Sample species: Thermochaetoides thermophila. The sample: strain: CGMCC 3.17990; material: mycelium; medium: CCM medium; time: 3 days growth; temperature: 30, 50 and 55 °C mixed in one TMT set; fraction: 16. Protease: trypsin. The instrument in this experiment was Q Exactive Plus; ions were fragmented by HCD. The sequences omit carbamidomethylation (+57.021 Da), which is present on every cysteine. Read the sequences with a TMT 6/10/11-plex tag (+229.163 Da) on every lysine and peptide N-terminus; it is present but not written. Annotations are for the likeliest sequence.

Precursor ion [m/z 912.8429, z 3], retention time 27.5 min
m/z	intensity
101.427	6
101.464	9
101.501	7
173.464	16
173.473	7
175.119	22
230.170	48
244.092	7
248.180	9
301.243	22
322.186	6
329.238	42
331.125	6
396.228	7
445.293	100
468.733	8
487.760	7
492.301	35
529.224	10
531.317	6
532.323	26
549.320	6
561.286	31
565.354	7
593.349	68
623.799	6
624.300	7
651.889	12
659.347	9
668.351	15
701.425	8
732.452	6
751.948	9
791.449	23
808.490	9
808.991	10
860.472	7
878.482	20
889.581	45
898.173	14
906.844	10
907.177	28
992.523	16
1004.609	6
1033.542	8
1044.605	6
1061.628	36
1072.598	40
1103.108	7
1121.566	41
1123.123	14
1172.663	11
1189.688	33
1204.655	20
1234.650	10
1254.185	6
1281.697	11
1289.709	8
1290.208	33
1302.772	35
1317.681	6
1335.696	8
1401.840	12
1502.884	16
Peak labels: y1 +R (175.119), y2 +F (322.186), y4 +PI (532.323), y5 +K (889.581), y5^2 (445.293), y6 +D (1004.609), y7 +G (1061.628), y7^2 (531.317), y8 +Q (1189.688), y9 +L (1302.772), y9^2 (651.889), y10 +V (1401.840), y10^2 (701.425), y11 +T (1502.884), y11^2 (751.948), y12^2 +I (808.490), y17^2 (1072.598), y18^2 +T (1123.123), y19^2 +Y (1204.655), b1 +V (329.238), b2 +Y (492.301), b3 +T (593.349), b5 +PT (791.449), b6 +S (878.482), b7 +N (992.523), b8 +E (1121.566), b9 +I (1234.650), b10 +T (1335.696), b16^2 (1103.108), y7-NH3 (1044.605), y8-NH3 (1172.663), b6-H2O (860.472), b10-H2O (1317.681), a1 (301.243), a3 (565.354), prec-H2O^3 (906.844), prec-NH3^3 (907.177), internal NE (244.092), internal SNE (331.125), internal PTSNE (529.224), tag ion (230.170), y12^2+i (808.991)
Candidates:
* VYTPTSNEITVLQGDKPIFR - probable
Molecular formula: C119[13C]8H204N28[15N]2O36
Theoretical neutral mass: 2735.5264 Da
Share of listed intensity explained: 79%
Backbone bonds with an ion: 17 of 19
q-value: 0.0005
Organism: Chaetomium thermophilum
Residues whose order the peaks leave open: P4-T5, P17-I18